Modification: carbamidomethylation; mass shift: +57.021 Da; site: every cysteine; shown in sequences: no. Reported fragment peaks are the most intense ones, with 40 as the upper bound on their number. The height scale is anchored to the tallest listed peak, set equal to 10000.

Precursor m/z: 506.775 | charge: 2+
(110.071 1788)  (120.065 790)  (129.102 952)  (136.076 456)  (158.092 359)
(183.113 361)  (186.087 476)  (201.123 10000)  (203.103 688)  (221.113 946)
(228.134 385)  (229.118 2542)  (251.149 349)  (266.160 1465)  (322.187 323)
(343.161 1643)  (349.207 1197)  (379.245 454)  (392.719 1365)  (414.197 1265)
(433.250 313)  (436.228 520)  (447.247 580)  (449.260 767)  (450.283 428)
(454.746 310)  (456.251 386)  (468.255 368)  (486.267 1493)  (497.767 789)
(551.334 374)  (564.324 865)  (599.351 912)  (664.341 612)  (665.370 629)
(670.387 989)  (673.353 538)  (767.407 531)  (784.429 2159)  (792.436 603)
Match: DLNALHKTT
Confidence in the match: 0.99
Theoretical neutral mass: 1011.5349 Da
Explained intensity: 88%
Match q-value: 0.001
Taxon: Homo sapiens
Observed mass: 1011.535 Da
Peptide ends: one end was not made by the enzyme
Order not shown by the fragments: none
Explained peaks: [(110.071, "Imm-H"), (120.065, "y1"), (158.092, "internal NA-CO"), (186.087, "internal NA"), (201.123, "a2"), (203.103, "y2-H2O"), (221.113, "y2"), (228.134, "internal LN"), (229.118, "b2"), (251.149, "internal LH"), (266.160, "internal HK"), (322.187, "internal ALH"), (343.161, "b3"), (349.207, "y3"), (379.245, "internal LHK"), (392.719, "y7 2+"), (414.197, "b4"), (436.228, "internal NALH"), (447.247, "b8 2+"), (449.260, "y8 2+"), (450.283, "internal ALHK"), (468.255, "y4-H2O"), (486.267, "y4"), (497.767, "parent-H2O 2+"), (599.351, "y5"), (664.341, "b6"), (670.387, "y6"), (767.407, "y7-NH3"), (784.429, "y7"), (792.436, "b7")]

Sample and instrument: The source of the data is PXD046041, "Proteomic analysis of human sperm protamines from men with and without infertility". Species of origin: Homo sapiens. Conditions of this sample: material: sperm; extract: acid-extracted protamines, gel bands of protamine 1 and 2. The digestion used chymotrypsin. Spectrometer: Orbitrap Fusion Lumos.